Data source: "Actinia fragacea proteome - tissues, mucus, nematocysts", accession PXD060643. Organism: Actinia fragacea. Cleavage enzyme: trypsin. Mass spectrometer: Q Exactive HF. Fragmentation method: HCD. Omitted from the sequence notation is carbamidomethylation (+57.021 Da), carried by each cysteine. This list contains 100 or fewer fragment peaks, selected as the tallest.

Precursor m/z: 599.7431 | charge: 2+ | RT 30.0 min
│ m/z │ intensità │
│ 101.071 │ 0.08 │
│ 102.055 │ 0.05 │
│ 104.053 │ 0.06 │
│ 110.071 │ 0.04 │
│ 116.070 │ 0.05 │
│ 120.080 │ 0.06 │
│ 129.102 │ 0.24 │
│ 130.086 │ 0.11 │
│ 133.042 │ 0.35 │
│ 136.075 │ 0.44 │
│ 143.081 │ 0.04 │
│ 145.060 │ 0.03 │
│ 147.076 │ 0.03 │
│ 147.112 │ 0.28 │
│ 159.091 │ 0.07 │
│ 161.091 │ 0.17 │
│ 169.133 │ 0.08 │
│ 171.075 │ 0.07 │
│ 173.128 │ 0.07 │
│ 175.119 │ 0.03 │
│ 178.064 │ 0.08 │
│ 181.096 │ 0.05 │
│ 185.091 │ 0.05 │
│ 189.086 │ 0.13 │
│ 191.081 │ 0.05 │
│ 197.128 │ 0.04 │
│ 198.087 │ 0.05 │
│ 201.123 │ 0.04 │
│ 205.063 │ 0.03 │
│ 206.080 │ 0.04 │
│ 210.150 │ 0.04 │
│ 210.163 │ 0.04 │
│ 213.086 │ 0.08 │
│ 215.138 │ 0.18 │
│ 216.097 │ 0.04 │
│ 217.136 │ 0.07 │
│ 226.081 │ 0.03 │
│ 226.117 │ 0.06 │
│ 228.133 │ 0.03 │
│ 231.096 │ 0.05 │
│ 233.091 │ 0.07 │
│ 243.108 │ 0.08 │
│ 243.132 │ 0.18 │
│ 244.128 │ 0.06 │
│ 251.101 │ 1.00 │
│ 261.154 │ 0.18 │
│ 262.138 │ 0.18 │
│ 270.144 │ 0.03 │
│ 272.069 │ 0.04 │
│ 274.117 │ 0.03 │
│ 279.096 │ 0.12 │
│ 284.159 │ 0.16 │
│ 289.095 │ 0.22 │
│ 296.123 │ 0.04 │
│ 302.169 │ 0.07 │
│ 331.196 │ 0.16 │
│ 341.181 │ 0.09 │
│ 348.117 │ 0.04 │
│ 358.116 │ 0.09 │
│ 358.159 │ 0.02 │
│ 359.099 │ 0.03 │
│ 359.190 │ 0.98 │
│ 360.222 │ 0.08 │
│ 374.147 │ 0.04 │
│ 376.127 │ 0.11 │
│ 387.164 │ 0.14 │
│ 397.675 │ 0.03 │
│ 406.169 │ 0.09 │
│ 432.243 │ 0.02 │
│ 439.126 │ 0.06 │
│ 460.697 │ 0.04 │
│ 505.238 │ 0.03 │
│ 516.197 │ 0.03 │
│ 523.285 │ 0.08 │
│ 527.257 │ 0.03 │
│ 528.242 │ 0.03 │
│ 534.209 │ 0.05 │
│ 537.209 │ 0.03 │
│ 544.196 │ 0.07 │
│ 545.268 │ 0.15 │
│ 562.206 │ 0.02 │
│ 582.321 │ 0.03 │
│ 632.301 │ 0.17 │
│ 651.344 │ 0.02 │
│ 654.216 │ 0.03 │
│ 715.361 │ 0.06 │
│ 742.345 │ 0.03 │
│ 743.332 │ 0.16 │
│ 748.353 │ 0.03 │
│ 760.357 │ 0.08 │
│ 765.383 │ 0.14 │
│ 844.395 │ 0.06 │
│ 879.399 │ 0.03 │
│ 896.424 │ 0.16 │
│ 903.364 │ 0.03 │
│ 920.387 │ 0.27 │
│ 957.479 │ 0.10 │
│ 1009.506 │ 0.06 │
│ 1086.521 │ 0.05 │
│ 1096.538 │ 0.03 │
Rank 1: DYCQSWPDK (near certain)
PTMs: only the fixed ones
Formula: C52H71N13O18S
Calculated monoisotopic mass: 1197.4761 Da
Share of listed intensity explained: 58%
Cleavages seen: 7 of 8
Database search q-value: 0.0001
From protein: Uncharacterized protein LOC116293198 (LOC116293198, A0A6P8HV39)
Residues: 51-59
Specificity: one end was not made by the enzyme
Fragment matches:
101.071: imm Q
129.102: y1-H2O
130.086: y1-NH3
133.042: imm C(cam)
136.075: imm Y
147.112: y1
159.091: imm W
185.091: internal PD-CO
198.087: internal QS-H2O
213.086: internal PD
216.097: internal QS
244.128: y2-H2O
251.101: a2
262.138: y2
274.117: internal SW
279.096: b2
289.095: internal CQ
341.181: y3-H2O
358.116: internal CQS-H2O
359.190: y3
376.127: internal CQS
439.126: b3
460.697: y7++
527.257: y4-H2O
528.242: y4-NH3
545.268: y4
562.206: internal CQSW
632.301: y5
654.216: b5
742.345: y6-H2O
743.332: y6-NH3
760.357: y6
903.364: y7-NH3
920.387: y7